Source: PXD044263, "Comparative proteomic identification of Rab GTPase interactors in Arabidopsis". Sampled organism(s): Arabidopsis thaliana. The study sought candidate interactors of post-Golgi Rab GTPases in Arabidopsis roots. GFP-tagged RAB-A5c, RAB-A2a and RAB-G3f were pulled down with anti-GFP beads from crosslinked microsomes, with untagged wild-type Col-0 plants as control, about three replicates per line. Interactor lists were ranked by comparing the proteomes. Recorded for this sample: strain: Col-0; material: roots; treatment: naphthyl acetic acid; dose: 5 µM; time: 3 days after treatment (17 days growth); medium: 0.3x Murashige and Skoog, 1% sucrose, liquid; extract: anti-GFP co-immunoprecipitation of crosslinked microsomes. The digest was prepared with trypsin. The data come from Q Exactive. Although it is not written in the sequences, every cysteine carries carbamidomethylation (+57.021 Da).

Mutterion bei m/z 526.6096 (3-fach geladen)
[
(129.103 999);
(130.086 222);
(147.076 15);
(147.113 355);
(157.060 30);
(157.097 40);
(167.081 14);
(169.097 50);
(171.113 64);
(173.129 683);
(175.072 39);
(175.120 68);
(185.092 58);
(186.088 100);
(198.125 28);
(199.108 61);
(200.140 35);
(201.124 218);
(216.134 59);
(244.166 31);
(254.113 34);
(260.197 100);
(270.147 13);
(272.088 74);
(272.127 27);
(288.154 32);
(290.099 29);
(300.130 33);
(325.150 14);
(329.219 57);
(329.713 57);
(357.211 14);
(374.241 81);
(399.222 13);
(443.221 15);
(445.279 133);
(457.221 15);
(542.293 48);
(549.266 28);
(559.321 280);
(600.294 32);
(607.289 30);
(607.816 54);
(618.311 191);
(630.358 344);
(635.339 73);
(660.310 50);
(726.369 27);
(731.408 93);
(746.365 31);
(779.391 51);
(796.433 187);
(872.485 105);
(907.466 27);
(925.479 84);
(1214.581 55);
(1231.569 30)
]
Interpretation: KSISSDQTTANANIK
ID confidence: very high, 99%
Modifications: none | Formula: C64H112N20O26 | Calculated monoisotopic mass: 1576.8057 Da | Error: +0.8 ppm | Intensity explained: 58% | Bond coverage: 11 of 14 | Precursor neutral mass: 1576.807 Da | Residues the ladder does not order: K1-S2, S4-D6
Fragment annotation:
- y1-H2O, 129.103
- y1-NH3, 130.086
- y1, 147.113
- b2-H2O, 198.125
- b2-NH3, 199.108
- b2, 216.134
- y2, 260.197
- internal-SIS-H2O, 270.147
- internal-SSD-H2O, 272.088
- internal-SIS, 288.154
- internal-SSD, 290.099
- internal-NAN, 300.130
- b3, 329.219
- y3-NH3, 357.211
- y3, 374.241
- b4-NH3, 399.222
- y4, 445.279
- y5-NH3, 542.293
- y5, 559.321
- b6-H2O, 600.294
- b6, 618.311
- y6, 630.358
- y7, 731.408
- b7, 746.365